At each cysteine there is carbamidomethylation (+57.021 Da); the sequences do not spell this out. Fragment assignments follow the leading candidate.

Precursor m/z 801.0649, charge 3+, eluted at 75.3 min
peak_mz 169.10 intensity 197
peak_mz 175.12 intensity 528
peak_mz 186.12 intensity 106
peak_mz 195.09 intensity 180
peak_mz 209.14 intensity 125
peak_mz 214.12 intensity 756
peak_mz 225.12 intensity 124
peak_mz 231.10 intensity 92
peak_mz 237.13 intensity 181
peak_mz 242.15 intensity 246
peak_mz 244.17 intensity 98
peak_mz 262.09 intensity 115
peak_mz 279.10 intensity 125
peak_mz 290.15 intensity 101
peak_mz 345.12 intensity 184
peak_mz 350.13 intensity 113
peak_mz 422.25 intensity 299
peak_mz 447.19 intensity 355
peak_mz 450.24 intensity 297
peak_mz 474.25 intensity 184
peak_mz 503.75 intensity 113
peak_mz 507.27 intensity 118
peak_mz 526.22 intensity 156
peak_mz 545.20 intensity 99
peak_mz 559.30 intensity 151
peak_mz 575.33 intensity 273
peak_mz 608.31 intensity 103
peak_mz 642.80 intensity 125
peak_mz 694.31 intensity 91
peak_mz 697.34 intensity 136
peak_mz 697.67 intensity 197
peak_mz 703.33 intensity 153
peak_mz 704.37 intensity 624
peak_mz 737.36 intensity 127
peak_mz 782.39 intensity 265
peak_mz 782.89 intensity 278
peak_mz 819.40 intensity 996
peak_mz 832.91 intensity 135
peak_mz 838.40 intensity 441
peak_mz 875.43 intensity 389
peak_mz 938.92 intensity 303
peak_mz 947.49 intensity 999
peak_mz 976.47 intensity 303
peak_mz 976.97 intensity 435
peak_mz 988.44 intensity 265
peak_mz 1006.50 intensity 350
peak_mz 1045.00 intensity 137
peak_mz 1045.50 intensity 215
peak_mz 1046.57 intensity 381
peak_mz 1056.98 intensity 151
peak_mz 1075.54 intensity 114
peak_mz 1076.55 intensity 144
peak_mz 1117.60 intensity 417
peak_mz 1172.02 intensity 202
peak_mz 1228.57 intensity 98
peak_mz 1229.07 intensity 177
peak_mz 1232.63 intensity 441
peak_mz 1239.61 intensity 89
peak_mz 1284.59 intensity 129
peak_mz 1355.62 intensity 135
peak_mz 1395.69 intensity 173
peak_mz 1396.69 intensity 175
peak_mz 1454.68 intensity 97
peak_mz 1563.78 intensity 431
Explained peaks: 175.12 = y1 +R, 575.33 = y4 +TWL, 704.37 = y5 +E, 819.40 = y6 +D, 947.49 = y7 +K, 474.25 = y7^2, 1046.57 = y8 +V, 1117.60 = y9 +A, 559.30 = y9^2, 1232.63 = y10 +D, 1395.69 = y11 +Y, 1563.78 = y13 +PA, 782.39 = y13^2, 832.91 = y14^2 +T, 976.47 = y17^2 +GTE, 1045.00 = y18^2 +H, 214.12 = b2 +VN, 450.24 = b4 +VH, 507.27 = b5 +G, 608.31 = b6 +T, 737.36 = b7 +E, 838.40 = b8 +T, 1006.50 = b10 +PA, 503.75 = b10^2, 1284.59 = b12 +YD, 642.80 = b12^2, 1355.62 = b13 +A, 1454.68 = b14 +V, 782.89 = b15-18^2, 186.12 = a2, 422.25 = a4, 169.10 = internal PA, 195.09 = internal HG, 209.14 = internal VH-28, 231.10 = internal TE, 237.13 = internal VH, 279.10 = internal YD, 350.13 = internal AYD, 447.19 = internal PAYD, 976.97 = y17^2 13C, 1045.50 = y18^2 13C, 1396.69 = y11 13C
Top candidate: VNVHGTETPAYDAVKDETWLR
Estimated confidence: 99%
Modifications: none
Chemical formula: C106H161N29O35
Share of listed intensity explained: 77%
Bonds covered: 16 of 20
Precursor neutral mass: 2400.173 Da
Order not fixed by the main ion series: V1-N2, P9-A10, T18-L20

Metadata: Sample source (organism): Dicentrarchus labrax. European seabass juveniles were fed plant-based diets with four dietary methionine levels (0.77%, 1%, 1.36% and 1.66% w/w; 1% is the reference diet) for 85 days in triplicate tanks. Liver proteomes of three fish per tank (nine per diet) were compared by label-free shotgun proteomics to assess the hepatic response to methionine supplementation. The sample: material: liver; time: 85 days of feeding. The digest was prepared with trypsin. The instrument used was Q Exactive.